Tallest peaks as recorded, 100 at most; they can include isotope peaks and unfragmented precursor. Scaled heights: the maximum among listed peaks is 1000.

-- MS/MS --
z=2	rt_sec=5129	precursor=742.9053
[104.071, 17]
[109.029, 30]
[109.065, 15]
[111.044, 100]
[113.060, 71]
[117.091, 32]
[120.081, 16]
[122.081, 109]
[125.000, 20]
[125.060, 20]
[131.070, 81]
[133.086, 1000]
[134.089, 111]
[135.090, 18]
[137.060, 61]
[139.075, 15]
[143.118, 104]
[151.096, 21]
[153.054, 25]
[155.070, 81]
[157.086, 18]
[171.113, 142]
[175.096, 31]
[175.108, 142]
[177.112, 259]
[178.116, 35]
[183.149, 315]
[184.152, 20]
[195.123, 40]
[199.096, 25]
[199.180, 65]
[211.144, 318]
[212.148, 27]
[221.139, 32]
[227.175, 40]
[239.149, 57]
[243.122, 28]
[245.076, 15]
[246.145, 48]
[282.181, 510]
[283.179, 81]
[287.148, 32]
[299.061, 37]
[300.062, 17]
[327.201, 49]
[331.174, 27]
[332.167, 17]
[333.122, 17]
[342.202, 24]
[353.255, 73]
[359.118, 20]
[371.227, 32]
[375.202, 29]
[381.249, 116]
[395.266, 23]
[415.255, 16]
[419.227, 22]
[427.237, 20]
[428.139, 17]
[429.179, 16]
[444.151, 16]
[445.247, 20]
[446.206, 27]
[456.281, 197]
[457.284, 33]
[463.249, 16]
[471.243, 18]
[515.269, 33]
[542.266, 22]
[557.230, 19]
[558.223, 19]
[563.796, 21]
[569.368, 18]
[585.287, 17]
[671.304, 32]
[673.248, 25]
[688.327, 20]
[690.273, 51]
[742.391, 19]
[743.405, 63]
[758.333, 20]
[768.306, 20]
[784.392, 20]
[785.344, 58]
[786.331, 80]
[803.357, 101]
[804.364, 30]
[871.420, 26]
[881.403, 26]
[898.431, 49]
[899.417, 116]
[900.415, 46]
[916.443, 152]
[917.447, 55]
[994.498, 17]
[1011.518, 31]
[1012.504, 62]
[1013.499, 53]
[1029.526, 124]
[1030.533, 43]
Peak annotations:
y2: 175.11
a2: 199.18
b2: 227.18
y3: 246.15
int PIA: 282.18
int NSM: 333.12
b3: 342.20
int DEN: 359.12
int PIAV: 381.25
int IPIA: 395.27
int SMLI: 445.25
int NSML: 446.21
y5: 456.28
y5 isotope: 457.28
b4: 471.24
y6: 569.37
b5: 585.29
b7-H2O: 785.34
b7-NH3: 786.33
b7: 803.36
b7 isotope: 804.36
b8-H2O: 898.43
b8-NH3: 899.42
b8-NH3 isotope: 900.42
b8: 916.44
b8 isotope: 917.45
b9-H2O: 1011.52
b9-NH3: 1012.50
b9-NH3 isotope: 1013.50
b9: 1029.53
b9 isotope: 1030.53
Sequence: LLDENSMLIPIAVG
Confidence: 99%
Modified residues: none; Formula: C66H113N15O21S; Theoretical neutral mass: 1483.7956 Da; Explained intensity: 35%; Bonds covered: 9 of 13; Protein match: Lysosome-associated membrane glycoprotein 1 (LAMP1, P11279); Species: Homo sapiens; Residues the ladder does not order: S6-M7, P10-I11, V13-G14

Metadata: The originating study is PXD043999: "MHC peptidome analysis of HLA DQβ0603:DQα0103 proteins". The sample under study is from Homo sapiens. Conditions of this sample: material: EBV-transformed B cell line, HLA-DQ peptidome. Data were acquired on peptides that had not been treated with a protease. These are HCD spectra acquired on Q Exactive.